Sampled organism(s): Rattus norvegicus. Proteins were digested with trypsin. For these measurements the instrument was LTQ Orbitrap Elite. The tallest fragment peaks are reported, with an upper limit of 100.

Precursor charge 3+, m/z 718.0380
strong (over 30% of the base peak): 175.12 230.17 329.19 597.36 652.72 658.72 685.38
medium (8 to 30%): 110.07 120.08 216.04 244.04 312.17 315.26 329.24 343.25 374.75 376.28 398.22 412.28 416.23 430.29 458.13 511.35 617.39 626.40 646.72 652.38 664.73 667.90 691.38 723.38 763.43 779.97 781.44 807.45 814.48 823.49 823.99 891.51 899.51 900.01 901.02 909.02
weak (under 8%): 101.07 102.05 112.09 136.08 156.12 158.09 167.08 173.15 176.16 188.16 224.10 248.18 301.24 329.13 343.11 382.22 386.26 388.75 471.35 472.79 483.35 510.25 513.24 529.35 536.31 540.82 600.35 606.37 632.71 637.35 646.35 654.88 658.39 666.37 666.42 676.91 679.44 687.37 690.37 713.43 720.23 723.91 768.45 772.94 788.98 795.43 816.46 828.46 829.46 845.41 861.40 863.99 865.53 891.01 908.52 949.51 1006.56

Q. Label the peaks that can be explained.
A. 329.19 (y3), 230.17 (intact tag), 597.36 (y9-98^2), 175.12 (y1), 685.38 (parent-98^3), 723.38 (y7-98), 617.39 (b7-98^2), 763.43 (b5-98), 412.28 (b2-98), 343.25 (b1), 398.22 (y4-98), 110.07 (immonium H), 779.97 (b10-98^2), 315.26 (a1), 511.35 (b3-98), 312.17 (y3-17), 654.88 (y10-98^2), 666.37 (b7^2), 112.09 (immonium R-17), 772.94 (y12-98^2), 513.24 (y5-98), 158.09 (y1-17), 540.82 (y8-98^2), 646.35 (y9^2), 382.22 (b5-98^2), 861.40 (b5), 510.25 (b2)

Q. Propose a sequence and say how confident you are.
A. (tmt)-LS(ph)VHDLK(tmt)PLDS(ph)PGR, probability 99%

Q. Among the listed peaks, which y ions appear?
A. y1, y3 and y9.

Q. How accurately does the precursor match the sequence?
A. The calculated value is m/z 718.0371, and the resulting error is +1.2 ppm.

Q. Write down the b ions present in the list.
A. b1, b2, b5 and b7.

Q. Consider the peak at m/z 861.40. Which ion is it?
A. Ion b5 is the peak at m/z 861.40: the first 5 residues (LSVHD), charge 1+.